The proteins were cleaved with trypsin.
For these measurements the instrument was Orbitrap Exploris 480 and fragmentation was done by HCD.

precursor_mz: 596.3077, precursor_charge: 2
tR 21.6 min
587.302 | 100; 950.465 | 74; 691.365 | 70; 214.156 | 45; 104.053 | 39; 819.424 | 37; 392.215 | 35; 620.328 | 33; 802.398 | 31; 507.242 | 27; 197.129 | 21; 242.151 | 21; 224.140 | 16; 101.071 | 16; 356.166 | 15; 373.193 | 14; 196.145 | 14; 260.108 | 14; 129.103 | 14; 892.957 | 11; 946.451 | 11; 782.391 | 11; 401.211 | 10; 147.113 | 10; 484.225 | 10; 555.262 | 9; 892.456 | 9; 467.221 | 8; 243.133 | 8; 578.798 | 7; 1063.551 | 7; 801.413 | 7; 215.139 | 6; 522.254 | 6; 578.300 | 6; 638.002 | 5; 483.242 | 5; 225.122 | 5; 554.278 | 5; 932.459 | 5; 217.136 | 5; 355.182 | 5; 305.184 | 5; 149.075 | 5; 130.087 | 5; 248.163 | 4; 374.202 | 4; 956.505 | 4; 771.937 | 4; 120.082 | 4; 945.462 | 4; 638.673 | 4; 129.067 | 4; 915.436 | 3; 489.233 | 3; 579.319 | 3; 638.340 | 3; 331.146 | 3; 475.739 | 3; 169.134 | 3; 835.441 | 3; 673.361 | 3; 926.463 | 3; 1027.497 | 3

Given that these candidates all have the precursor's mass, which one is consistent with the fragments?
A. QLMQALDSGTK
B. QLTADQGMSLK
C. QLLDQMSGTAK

A, sequence QLMQALDSGTK.

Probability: 99%
Fragment ions: 147.113 (y1), 248.163 (y2), 305.184 (y3), 392.215 (y4), 507.242 (y5), 620.328 (y6), 691.365 (y7), 819.424 (y8), 950.465 (y9), 475.739 (y9 2+), 1063.551 (y10), 242.151 (b2), 373.193 (b3), 129.103 (y1-H2O), 130.087 (y1-NH3), 374.202 (y4-H2O), 489.233 (y5-H2O), 673.361 (y7-H2O), 801.413 (y8-H2O), 802.398 (y8-NH3), 401.211 (y8-H2O 2+), 932.459 (y9-H2O), 467.221 (y9-NH3 2+), 224.140 (b2-H2O), 225.122 (b2-NH3), 355.182 (b3-H2O), 356.166 (b3-NH3), 483.242 (b4-H2O), 484.225 (b4-NH3), 554.278 (b5-H2O), 555.262 (b5-NH3), 782.391 (b7-H2O), 1027.497 (b10-H2O), 101.071 (a1), 214.156 (a2), 587.302 (p-H2O 2+), 260.108 (internal MQ), 331.146 (internal MQA), 104.053 (M immonium)